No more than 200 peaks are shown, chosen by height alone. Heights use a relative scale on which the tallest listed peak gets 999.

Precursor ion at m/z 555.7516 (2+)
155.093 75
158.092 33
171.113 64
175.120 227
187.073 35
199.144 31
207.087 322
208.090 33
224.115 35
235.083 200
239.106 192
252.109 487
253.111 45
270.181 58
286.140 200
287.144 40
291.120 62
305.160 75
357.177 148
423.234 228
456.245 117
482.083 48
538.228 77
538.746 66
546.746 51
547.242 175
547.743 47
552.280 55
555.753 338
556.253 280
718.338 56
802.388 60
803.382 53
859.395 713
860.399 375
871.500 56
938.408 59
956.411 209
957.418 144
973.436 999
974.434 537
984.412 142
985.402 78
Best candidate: HNGSYETFR (prob. 99%)
Modifications: none; Calculated monoisotopic mass: 1109.4890 Da; Precursor mass error: -0.3 ppm; Share of listed intensity explained: 73%; Bonds covered: 6 of 8; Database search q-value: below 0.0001; Order not fixed by the main ion series: S4-Y5, T7-F8
Assigned peaks: y1-NH3 = 158.092, y1 = 175.120, a2 = 224.115, b2-NH3 = 235.083, b2 = 252.109, b2 13C = 253.111, b3-H2O = 291.120, y2-NH3 = 305.160, y3 = 423.234, prec-H2O^2+ = 546.746, prec-NH3^2+ = 547.242, prec-NH3^2+ 13C = 547.743, y4 = 552.280, prec^2+ = 555.753, prec^2+ 13C = 556.253, y6 = 802.388, y7 = 859.395, y7 13C = 860.399, y8-NH3 = 956.411, y8-NH3 13C = 957.418, y8 = 973.436, y8 13C = 974.434

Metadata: Taxon: Pseudomonas aeruginosa PAO1. The sample: material: cells; medium: M9 minimal medium; time: 16 h (mid-log phase). Proteolytic enzyme: trypsin. Instrument used: Q Exactive.